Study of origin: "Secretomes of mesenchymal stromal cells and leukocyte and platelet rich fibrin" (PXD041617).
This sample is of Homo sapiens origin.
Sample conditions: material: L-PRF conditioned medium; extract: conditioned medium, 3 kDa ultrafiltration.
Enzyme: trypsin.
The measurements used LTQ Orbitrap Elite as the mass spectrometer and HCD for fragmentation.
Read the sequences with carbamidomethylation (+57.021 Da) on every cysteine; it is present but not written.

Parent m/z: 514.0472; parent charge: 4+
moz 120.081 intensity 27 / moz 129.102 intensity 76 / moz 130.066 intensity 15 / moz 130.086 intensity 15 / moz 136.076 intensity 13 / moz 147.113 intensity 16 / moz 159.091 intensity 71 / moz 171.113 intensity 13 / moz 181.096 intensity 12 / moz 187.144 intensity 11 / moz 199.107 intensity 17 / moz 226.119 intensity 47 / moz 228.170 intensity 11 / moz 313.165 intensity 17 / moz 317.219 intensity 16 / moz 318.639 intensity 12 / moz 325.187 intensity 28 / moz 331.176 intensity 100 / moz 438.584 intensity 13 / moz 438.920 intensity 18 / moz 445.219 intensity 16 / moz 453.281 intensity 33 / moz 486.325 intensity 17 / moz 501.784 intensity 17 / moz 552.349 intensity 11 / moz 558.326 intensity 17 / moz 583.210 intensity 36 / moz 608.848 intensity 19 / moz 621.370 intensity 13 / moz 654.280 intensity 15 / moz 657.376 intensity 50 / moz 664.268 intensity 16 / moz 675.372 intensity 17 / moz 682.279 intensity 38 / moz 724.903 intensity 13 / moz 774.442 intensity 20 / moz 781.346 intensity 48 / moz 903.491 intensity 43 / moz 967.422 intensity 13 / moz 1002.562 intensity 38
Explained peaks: y1 +K = 147.11, y3 +LG = 317.22, y6 +SRN(deam) = 675.37, y7 +V = 774.44, y8 +E = 903.49, y9 +V = 1002.56, y9++ = 501.78, y10++ +L = 558.33, y11++ +T = 608.85, y12++ +P = 657.38, y12+++ = 438.58, b2 +KV = 228.17, b4 +PQ = 453.28, b5 +V = 552.35, y1-H2O = 129.10, y1-NH3 = 130.09, b6-H2O = 621.37, b14-NH3++ = 724.90, int(VPQ) = 325.19, y12+++ M+1 = 438.92
Peptide: KVPQVSTPTLVEVSRN(deam)LGK
Confidence: 0.95
Close rivals: none found
Modifications: deamidation on N16; Chemical formula: C90H157N25O29; Calculated mass: 2052.1579 Da; Precursor mass error: +0.9 ppm; Backbone bonds with an ion: 12 of 18; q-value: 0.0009; Protein: Albumin (ALB, P02768); Species: Homo sapiens; Measured neutral mass: 2052.160 Da; Residues the ladder does not order: K1-V2, P3-Q4, S6-T7, S14-N16, L17-G18